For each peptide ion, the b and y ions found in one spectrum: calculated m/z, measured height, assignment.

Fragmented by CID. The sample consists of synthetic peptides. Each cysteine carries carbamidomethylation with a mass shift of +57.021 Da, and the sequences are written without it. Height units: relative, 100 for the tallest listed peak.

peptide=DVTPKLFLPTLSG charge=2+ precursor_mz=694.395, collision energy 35
215.103 2 b2
276.155 2 y3
316.150 10 b3
401.229 1 b7 2+
474.256 71 y5
506.297 2 b9 2+
536.824 29 y10 2+
541.298 2 b5
556.821 8 b10 2+
587.340 52 y6
613.363 36 b11 2+
636.882 4 y12 2+
654.382 7 b6
656.879 83 b12 2+
734.408 4 y7
801.451 19 b7
914.535 100 b8
1011.587 1 b9
1072.640 19 y10
1112.635 12 b10
1173.688 4 y11
1225.719 6 b11

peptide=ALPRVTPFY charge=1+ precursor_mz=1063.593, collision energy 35
329.150 6 y2
426.202 18 y3
438.282 33 b4
527.250 14 y4
537.351 13 b5
626.318 2 y5
638.398 27 b6
735.451 18 b7
782.420 3 y6
879.472 50 y7
882.520 100 b8
992.556 4 y8

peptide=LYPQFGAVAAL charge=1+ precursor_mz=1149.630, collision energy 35
373.245 2 y4
501.303 5 y6
648.372 4 y7
649.334 4 b5
706.356 2 b6
777.393 11 b7
873.483 100 y9
876.461 51 b8
947.499 57 b9
1018.536 92 b10
1036.546 3 y10

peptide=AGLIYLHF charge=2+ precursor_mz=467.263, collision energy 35
166.086 5 y1
242.150 33 b3
303.145 9 y2
346.692 2 y5 2+
355.234 35 b4
384.724 4 b7 2+
403.234 37 y6 2+
416.229 20 y3
431.745 2 y7 2+
518.297 12 b5
579.293 100 y4
631.381 5 b6
692.377 54 y5
768.440 11 b7
805.461 9 y6
862.482 3 y7

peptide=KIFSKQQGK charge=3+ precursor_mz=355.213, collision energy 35
242.186 7 b2
294.677 7 y5 2+
338.193 7 y6 2+
411.727 100 y7 2+
459.264 4 b8 2+
460.251 7 y4
468.269 46 y8 2+
476.287 52 b4

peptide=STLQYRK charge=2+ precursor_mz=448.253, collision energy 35
147.113 4 y1
189.087 13 b2
297.672 3 y4 2+
302.171 3 b3
303.214 11 y2
354.214 100 y5 2+
375.201 3 b6 2+
404.737 32 y6 2+
430.230 26 b4
466.277 54 y3
593.293 1 b5
594.336 79 y4
707.420 52 y5
749.394 17 b6

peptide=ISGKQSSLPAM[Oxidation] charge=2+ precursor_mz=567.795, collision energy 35
166.053 3 y1
201.123 2 b2
237.090 5 y2
334.143 77 y3
386.240 2 b4
401.227 1 b8 2+
447.227 10 y4
467.737 2 y9 2+
485.272 3 b10 2+
511.253 5 y10 2+
514.298 4 b5
534.259 6 y5
601.330 9 b6
621.291 2 y6
688.362 9 b7
749.350 3 y7
801.446 100 b8
898.499 2 b9
934.466 7 y9
969.536 9 b10
1021.498 2 y10

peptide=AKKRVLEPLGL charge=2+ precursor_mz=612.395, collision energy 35
200.139 1 b2
302.207 4 y3
328.234 3 b3
348.748 1 b6 2+
399.260 41 y4
413.269 4 b7 2+
448.782 5 y8 2+
461.795 6 b8 2+
484.335 3 b4
512.829 7 y9 2+
518.337 100 b9 2+
528.303 7 y5
546.848 47 b10 2+
576.877 4 y10 2+
583.404 5 b5
696.488 24 b6
825.531 77 b7
896.556 9 y8
922.583 1 b8
1024.651 9 y9
1035.667 3 b9

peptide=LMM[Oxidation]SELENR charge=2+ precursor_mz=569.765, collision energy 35
175.119 2 y1
245.132 15 b2
289.162 18 y2
374.185 1 y6 2+
392.167 18 b3
418.204 29 y3
447.703 62 y7 2+
479.199 5 b4
513.223 37 y8 2+
531.289 49 y4
608.242 17 b5
660.331 17 y5
721.326 14 b6
747.363 80 y6
850.369 11 b7
894.399 100 y7
964.411 3 b8
1025.439 3 y8